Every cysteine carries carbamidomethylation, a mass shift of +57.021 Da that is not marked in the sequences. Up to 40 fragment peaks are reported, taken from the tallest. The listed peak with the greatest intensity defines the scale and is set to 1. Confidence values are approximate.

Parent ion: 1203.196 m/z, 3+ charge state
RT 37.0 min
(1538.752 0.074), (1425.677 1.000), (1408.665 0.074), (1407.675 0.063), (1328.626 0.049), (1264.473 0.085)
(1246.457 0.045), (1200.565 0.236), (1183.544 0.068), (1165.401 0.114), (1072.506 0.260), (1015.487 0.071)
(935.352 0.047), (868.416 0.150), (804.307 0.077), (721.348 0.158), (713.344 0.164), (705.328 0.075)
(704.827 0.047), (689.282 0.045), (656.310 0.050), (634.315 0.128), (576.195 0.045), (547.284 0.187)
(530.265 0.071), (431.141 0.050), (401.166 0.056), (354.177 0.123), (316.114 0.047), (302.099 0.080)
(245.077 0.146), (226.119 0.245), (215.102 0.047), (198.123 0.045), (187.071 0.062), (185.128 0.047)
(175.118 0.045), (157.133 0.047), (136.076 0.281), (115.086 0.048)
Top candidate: ALMDEEDMDDVVDADEYLIPQQGFFSSPSTSR
P(correct): 0.99
Molecular formula: C154H231N37O59S2 | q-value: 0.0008 | Source protein: Epidermal growth factor receptor (EGFR, P00533) | Protein positions: 1000-1031 | Protein's organism: Homo sapiens | Observed mass: 3606.566 Da | Stretches of unproven order: A1-L2, M3-E6, V12-L18, P28-S31
Fragment annotation: {"imm Y": 136.076, "a(2)": 157.133, "y(1)": 175.118, "b(2)": 185.128, "int. DA": 187.071, "int. PQ-CO": 198.123, "int. DV": 215.102, "int. PQ": 226.119, "int. DE": 245.077, "int. DAD": 302.099, "int. ADE": 316.114, "int. PQQ": 354.177, "int. VDAD": 401.166, "int. DADE": 431.141, "y(5)": 547.284, "y(6)": 634.315, "b(6)": 689.282, "y(13)-NH3++": 704.827, "y(13)-NH3++ isotope": 705.328, "y(13)++": 713.344, "y(7)": 721.348, "b(7)": 804.307, "y(8)": 868.416, "b(8)": 935.352, "y(9)": 1015.487, "y(10)": 1072.506, "b(10)": 1165.401, "y(11)-NH3": 1183.544, "y(11)": 1200.565, "b(11)-H2O": 1246.457, "b(11)": 1264.473, "y(12)": 1328.626, "y(13)-H2O": 1407.675, "y(13)": 1425.677, "y(14)": 1538.752}

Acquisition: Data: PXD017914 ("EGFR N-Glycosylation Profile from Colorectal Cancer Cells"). The sample under study is from Homo sapiens. Sample conditions: material: EGFR immunoprecipitate from colorectal cancer cells (in-gel digest); extract: EGFR immunoprecipitation, ~170 kDa gel band. Enzymatic digestion was performed using trypsin. Instrument used: Orbitrap Fusion. Fragmentation used: HCD.